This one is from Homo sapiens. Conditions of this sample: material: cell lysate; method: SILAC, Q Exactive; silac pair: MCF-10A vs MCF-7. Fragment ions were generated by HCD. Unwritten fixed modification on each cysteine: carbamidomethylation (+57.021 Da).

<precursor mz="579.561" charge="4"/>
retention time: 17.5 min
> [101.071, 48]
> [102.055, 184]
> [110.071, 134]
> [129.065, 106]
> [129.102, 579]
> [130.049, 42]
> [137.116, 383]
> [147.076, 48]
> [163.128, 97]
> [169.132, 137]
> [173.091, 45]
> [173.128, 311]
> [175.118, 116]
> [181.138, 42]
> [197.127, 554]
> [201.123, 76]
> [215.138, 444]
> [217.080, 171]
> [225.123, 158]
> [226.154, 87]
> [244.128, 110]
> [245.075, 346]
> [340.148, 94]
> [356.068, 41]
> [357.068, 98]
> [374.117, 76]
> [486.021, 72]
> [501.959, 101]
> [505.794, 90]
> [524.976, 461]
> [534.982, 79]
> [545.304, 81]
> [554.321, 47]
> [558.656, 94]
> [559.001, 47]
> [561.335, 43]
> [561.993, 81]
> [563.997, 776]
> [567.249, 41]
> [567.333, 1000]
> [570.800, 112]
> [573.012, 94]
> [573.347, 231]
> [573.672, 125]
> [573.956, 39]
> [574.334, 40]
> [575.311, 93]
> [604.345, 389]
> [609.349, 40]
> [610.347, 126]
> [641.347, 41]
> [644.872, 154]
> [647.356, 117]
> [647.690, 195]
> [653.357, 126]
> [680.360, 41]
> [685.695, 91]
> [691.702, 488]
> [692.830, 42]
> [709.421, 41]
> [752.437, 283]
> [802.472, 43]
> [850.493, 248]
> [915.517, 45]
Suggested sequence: EIDEEPVSKAKQSRSEKKAR
Conf.: 99%
PTMs: none
Calculated monoisotopic mass: 2314.2241 Da
Bond coverage: 10 of 19
Source protein: Nascent polypeptide-associated complex subunit alpha (NACA, Q13765)
Position in protein: 58-77
Species: Homo sapiens
Measured neutral mass: 2314.215 Da
Residues the ladder does not order: E1-I2, S8-K9, Q12-A19
Fragment matches: Imm-Q (101.071) | a1 (102.055) | y1 (175.118) | a2 (215.138) | b2-18 (225.123) | b3-18 (340.148) | int(DEE) (374.117) | y13(3+) (501.959) | y14(3+) (534.982) | y9(2+) (545.304) | y15(3+) (567.333) | precursor-17(4+) (575.311) | y10(2+) (609.349) | y16(3+) (610.347) | y11(2+) (644.872) | y17(3+) (653.357) | y18(3+) (691.702) | y13(2+) (752.437) | y15(2+) (850.493)